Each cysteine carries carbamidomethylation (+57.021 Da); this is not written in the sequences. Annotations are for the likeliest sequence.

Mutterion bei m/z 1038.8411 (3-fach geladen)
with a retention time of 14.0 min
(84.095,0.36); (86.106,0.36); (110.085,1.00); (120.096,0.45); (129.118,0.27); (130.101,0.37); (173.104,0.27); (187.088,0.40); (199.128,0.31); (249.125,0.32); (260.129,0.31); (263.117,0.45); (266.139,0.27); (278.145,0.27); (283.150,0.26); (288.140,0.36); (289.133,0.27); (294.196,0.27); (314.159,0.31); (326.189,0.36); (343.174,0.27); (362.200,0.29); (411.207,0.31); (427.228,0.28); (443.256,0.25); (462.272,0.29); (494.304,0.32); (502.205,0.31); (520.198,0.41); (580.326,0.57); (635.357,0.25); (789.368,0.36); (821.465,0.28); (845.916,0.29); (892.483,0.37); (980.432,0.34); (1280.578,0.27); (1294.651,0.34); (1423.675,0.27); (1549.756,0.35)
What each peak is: y5 (635.357); y8 +EGA (892.483); y12 (1294.651); y13 +E (1423.675); b5 (443.256); b6 +H (580.326); b8 +QI (821.465); b15²⁺ (789.368); b16²⁺ +L (845.916); b19-H2O²⁺ (980.432)
Interpretation: KGVSAHQITTGEACHLEASMIEGAFDLLK isolated at M+1
Match confidence: probable
Modifications: only the fixed ones | Theoretical neutral mass: 3112.5322 Da | Share of listed intensity explained: 24% | Protein match: Hydrogenase/urease maturation factor HypB (hypB, O25560) | Organism: Helicobacter pylori | Precursor neutral mass: 3113.501 Da (M+1 peak)

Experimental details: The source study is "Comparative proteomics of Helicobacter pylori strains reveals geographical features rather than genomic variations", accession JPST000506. Sample conditions: organism: Helicobacter pylori. Proteins were subjected to digestion with trypsin.